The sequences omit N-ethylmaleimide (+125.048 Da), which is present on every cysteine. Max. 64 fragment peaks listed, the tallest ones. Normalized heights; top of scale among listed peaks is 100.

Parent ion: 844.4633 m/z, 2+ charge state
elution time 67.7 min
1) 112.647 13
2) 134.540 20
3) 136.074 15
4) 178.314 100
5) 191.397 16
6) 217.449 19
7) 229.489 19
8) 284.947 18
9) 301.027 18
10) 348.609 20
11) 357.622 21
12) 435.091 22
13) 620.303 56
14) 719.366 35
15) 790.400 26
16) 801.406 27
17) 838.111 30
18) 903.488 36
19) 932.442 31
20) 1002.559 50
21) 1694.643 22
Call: LPSSTSLVLAVGGTETR (fairly high, 90%)
Modified residues: none
Chemical formula: C72H126N20O26
Calculated monoisotopic mass: 1686.9152 Da
Precursor mass error: -1.9 ppm
Share of listed intensity explained: 33%
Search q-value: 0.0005
Measured neutral mass: 1686.912 Da
Assigned peaks: 620.30 [y6] | 719.37 [y7] | 790.40 [y8] | 903.49 [y9] | 1002.56 [y10]

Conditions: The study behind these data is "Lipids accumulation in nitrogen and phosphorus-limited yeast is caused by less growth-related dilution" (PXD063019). Species listed for the study: Yarrowia lipolytica and Rhodotorula toruloides. Conditions of this sample: strain: IFO0880; material: cells; method: label-free data-dependent acquisition, Orbitrap Fusion Lumos. Cleavage enzyme: trypsin. Acquired with HCD fragmentation.